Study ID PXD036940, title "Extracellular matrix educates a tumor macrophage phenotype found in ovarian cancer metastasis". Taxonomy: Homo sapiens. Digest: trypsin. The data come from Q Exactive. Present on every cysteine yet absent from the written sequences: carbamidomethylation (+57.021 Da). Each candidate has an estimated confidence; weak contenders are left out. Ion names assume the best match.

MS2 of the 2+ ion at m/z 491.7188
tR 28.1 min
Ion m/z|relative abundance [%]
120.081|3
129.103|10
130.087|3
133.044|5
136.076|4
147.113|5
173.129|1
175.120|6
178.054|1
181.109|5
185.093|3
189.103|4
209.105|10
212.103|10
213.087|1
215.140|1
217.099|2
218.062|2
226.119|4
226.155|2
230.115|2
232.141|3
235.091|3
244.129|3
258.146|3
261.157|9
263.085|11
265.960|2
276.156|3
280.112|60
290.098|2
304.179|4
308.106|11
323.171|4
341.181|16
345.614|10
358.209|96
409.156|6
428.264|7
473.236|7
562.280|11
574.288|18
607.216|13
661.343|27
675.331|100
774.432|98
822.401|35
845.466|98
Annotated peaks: imm(F) = 120.081 | y1-H2O = 129.103 | y1-NH3 = 130.087 | a1 = 133.044 | y1 = 147.113 | internal DP-CO = 185.093 | internal PN = 212.103 | internal DP = 213.087 | y2-NH3 = 244.129 | y2 = 261.157 | a2 = 280.112 | b2-H2O = 290.098 | b2 = 308.106 | y3-NH3 = 341.181 | y3 = 358.209 | b3 = 409.156 | y4 = 473.236 | y5 = 574.288 | b5-H2O = 607.216 | y6 = 675.331 | y7 = 822.401
Rank 1: CFTTDPNK
Reliability: near certain
Modified residues: only the fixed ones
Calculated monoisotopic mass: 981.4226 Da
Mass error: +0.5 ppm
Matched intensity: 56%
Backbone bonds with an ion: 7 of 7
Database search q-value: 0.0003
Protein: Plasminogen (PLG, P00747)
Species: Homo sapiens
Neutral mass: 981.423 Da